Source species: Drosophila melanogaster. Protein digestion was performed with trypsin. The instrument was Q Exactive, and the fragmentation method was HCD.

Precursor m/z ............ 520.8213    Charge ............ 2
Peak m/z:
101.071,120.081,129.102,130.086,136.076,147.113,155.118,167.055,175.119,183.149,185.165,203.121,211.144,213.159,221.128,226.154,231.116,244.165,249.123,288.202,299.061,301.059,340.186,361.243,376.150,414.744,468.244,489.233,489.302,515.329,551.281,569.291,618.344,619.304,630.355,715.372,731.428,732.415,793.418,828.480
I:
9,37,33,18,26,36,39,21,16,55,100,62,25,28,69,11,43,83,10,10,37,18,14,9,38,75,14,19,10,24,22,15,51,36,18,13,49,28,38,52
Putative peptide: LVPLEQTIK
Reliability: 99%
Next best: none in contention
Modifications: none
Molecular formula: C48H85N11O14
Mass error: +0.3 ppm
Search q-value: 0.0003
Stretches of unproven order: L1-V2, T7-I8
Interpreted peaks:
- immonium Q, 101.071
- y(1)-H2O, 129.102
- y(1)-NH3, 130.086
- y(1), 147.113
- a(2), 185.165
- b(2), 213.159
- int. PLE, 340.186
- y(3), 361.243
- y(7) 2+, 414.744
- int. PLEQ, 468.244
- y(4), 489.302
- int. PLEQT, 569.291
- y(5), 618.344
- y(6), 731.428
- y(7), 828.480